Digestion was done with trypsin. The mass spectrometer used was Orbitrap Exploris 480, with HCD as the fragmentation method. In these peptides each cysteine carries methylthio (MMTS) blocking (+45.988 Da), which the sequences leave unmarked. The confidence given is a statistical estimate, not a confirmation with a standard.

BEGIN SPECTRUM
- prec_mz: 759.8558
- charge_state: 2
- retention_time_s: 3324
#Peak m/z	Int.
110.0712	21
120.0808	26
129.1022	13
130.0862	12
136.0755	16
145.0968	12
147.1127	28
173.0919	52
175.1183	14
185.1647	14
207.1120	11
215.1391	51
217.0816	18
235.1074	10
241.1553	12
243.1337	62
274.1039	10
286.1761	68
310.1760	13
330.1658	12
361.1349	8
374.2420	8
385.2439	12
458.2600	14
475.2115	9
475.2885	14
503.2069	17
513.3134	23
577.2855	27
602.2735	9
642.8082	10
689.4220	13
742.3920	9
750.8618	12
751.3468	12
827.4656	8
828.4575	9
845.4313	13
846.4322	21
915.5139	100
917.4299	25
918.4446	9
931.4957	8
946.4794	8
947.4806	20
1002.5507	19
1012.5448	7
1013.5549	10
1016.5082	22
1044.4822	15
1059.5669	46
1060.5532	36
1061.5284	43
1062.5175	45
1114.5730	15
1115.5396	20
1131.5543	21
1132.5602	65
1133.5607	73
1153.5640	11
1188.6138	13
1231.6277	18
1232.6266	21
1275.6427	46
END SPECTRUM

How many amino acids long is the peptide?
A total of 13 residues.

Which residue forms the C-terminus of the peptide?
K, that is, lysine.

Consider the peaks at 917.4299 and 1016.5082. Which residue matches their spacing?
A difference of 99.0783 is observed; it matches valine (V), residue mass 99.0684.

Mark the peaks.
147.11 = y1 +K | 310.18 = y2 +Y | 917.43 = y8 | 1016.51 = y9 +V | 1153.56 = y10 +H | 577.29 = y10^2+ | 642.81 = y11^2+ +M | 235.11 = b2 +SF | 503.21 = b4 +MH | 602.27 = b5 +V | 129.10 = y1-18 | 130.09 = y1-17 | 207.11 = a2 | 475.21 = a4 | 751.35 = p-17^2+ | 110.07 = immonium H | 120.08 = immonium F | 136.08 = immonium Y

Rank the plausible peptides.
- SFMHVNTSASFYK [high, 99%]
Probable second peptide in the scan: LESEGSPETLTNLK, charge 2, m/z 759.39; its peaks: 243.13 = b2 | 330.17 = b3 | 374.24 = y3 | 475.29 = y4 | 689.42 = y6 | 915.51 = y8 | 1002.55 = y9 | 1059.57 = y10 | 1188.61 = y11 | 1275.64 = y12